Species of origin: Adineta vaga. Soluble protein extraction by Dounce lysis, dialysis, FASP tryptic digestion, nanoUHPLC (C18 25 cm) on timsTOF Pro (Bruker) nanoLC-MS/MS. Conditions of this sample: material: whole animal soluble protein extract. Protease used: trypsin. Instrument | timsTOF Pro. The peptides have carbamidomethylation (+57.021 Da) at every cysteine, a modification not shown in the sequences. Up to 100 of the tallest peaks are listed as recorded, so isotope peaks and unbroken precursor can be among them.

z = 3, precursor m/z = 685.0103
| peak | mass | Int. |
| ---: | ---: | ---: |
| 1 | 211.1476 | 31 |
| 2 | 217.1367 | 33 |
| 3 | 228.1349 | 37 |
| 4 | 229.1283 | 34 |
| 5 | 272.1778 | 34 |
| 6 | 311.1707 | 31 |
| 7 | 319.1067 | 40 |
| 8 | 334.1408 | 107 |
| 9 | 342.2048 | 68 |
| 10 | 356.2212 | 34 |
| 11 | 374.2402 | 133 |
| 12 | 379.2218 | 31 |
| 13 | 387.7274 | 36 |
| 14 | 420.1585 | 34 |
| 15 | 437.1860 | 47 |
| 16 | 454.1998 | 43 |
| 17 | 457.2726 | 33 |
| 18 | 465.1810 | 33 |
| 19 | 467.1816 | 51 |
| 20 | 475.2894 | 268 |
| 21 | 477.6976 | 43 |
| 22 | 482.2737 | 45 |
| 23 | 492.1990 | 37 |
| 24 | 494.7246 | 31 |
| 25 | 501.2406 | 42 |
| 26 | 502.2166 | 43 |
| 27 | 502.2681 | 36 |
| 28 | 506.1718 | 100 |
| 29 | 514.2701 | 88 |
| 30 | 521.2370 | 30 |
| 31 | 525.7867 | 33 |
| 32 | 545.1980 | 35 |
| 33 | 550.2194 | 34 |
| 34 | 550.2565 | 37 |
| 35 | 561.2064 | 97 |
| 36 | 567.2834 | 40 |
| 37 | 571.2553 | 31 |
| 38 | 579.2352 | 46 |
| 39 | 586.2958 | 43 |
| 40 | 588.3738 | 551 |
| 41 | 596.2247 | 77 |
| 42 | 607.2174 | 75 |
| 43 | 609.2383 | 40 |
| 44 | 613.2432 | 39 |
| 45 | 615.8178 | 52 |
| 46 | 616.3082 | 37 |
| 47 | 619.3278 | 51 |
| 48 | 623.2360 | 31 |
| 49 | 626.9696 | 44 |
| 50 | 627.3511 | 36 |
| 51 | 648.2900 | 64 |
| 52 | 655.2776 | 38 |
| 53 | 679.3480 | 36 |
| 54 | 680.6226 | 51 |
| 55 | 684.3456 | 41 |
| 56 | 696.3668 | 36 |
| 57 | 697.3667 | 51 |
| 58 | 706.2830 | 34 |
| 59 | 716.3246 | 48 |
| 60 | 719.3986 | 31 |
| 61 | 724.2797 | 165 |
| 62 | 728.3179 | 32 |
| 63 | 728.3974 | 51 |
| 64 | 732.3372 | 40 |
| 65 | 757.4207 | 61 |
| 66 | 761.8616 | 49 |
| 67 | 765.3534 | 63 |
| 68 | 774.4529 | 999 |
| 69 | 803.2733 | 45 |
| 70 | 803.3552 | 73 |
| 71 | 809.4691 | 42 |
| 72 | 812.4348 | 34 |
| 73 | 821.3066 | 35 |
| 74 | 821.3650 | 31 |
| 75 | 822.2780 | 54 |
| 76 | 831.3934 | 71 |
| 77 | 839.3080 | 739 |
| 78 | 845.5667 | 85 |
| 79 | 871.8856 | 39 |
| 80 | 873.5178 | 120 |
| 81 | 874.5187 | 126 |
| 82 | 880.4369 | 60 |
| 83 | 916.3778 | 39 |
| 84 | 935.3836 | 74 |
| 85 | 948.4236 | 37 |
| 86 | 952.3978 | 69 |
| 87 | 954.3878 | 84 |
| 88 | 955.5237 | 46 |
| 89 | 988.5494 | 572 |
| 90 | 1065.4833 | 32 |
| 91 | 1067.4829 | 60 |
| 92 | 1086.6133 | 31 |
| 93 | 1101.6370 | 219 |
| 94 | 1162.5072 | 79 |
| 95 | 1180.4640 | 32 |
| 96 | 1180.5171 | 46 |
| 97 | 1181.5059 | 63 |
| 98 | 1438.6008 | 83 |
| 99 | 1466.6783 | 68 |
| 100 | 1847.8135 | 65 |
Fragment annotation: y3 at 374.2402, y4 at 475.2894, y5 at 588.3738, y6 at 774.4529, y6++ at 387.7274, y7 at 873.5178, y8 at 988.5494, y9 at 1101.6370, b3 at 334.1408, b4 at 465.1810, b5 at 596.2247, b6 at 724.2797, b7 at 839.3080, b8 at 952.3978, b9 at 1065.4833, b10 at 1180.5171, y4-H2O at 457.2726, y6-NH3 at 757.4207, y6-NH3++ at 379.2218, b6-H2O at 706.2830, b7-H2O at 821.3066, b7-NH3 at 822.2780, b8-NH3 at 935.3836, b10-H2O at 1162.5072, a4 at 437.1860, precursor-NH3+++ at 679.3480, int(VQ) at 228.1349, int(DIL) at 342.2048, int(TMMQ) at 492.1990, int(MMQD) at 506.1718, int(LDVW) at 514.2701, y7 isotope at 874.5187
Interpretation: TMTMMQDILDVWLTVQK
Match confidence: confident, 99%
Mods: none
Formula: C90H149N21O27S3
Theoretical neutral mass: 2052.0094 Da
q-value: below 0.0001
Observed mass: 2052.009 Da